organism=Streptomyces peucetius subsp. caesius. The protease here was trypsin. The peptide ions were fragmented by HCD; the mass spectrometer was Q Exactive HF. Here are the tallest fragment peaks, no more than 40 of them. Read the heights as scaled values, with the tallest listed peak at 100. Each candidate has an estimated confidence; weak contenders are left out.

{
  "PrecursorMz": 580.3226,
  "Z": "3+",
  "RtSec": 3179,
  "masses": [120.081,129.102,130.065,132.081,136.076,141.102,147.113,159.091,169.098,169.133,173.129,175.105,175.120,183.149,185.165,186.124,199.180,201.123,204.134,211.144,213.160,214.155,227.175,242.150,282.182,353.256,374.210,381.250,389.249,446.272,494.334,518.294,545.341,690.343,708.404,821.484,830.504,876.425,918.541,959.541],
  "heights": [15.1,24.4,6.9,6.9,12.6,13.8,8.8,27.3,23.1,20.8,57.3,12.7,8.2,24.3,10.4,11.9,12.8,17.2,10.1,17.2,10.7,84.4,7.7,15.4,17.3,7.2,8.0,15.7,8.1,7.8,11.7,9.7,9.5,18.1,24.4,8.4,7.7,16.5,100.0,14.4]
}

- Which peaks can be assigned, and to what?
  147.113,y1 +K
204.134,y2 +G
389.249,y4 +GK
518.294,y5 +E
690.343,y7 +GD
876.425,y8 +W
169.098,b2 +PA
282.182,b3 +L
381.250,b4 +V
494.334,b5 +L
129.102,y1-18
186.124,y2-18
141.102,a2
353.256,a4
242.150,int LGA
159.091,imm W

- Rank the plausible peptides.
  1. PALVLLGAQWGDEGKGK - 0.99

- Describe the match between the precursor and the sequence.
  From the calculated m/z, 580.3211, an error of +2.6 ppm follows.

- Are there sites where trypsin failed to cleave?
  Missed after K15; count 1.

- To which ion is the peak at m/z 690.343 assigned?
  m/z 690.343 corresponds to y7, i.e. the last 7 residues (GDEGKGK), charge 1+.